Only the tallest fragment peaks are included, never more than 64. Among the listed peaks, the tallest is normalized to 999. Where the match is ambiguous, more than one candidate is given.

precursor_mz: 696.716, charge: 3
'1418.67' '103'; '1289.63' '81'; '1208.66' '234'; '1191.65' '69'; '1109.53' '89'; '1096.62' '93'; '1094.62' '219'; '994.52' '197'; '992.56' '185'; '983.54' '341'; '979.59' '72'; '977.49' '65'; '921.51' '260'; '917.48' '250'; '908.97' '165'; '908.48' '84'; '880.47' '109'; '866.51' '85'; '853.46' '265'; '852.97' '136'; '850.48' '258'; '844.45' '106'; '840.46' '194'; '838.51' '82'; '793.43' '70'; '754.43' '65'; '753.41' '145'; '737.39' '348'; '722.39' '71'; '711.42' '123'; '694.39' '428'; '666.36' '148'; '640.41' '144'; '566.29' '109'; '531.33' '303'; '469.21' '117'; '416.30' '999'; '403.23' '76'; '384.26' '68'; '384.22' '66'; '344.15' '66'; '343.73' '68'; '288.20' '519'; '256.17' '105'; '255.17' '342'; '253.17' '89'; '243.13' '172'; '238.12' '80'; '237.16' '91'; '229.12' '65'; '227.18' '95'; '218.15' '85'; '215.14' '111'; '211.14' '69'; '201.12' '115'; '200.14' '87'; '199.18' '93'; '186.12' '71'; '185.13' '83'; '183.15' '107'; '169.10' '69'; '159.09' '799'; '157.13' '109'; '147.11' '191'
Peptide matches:
* (fo)-ILENVRILDNWYDLRK	medium
Precursor neutral mass: 2087.126 Da
Identified fragments:
- 147.11: y1
- 159.09: imm(W)
- 200.14: y3-NH3^2+
- 201.12: internal LD-CO
- 215.14: internal LE-CO
- 227.18: a2
- 229.12: internal LD
- 237.16: b2-H2O
- 243.13: internal LE
- 255.17: b2
- 384.22: b3
- 416.30: y3
- 531.33: y4
- 694.39: y5
- 844.45: y13-NH3^2+
- 852.97: y13^2+
- 866.51: b7
- 880.47: y6
- 908.48: y14-H2O^2+
- 908.97: y14-NH3^2+
- 917.48: y14^2+
- 977.49: y7-NH3
- 979.59: b8
- 994.52: y7
- 1094.62: b9
- 1109.53: y8
- 1191.65: b10-NH3
- 1208.66: b10

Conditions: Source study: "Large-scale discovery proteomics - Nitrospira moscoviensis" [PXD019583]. The sample was prepared from Nitrospira moscoviensis. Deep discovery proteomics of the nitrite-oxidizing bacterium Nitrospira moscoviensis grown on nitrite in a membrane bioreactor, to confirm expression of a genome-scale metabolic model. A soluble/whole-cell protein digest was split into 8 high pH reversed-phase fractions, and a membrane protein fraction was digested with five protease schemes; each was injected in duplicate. Conditions of this sample: strain: M-1; genome: NZ_CP011801.1; material: cells; medium: NOB mineral salts medium with nitrite; setting: membrane bioreactor, steady state; extract: membrane protein fraction (DDM solubilised). The digestion used trypsin. Source instrument: Q Exactive.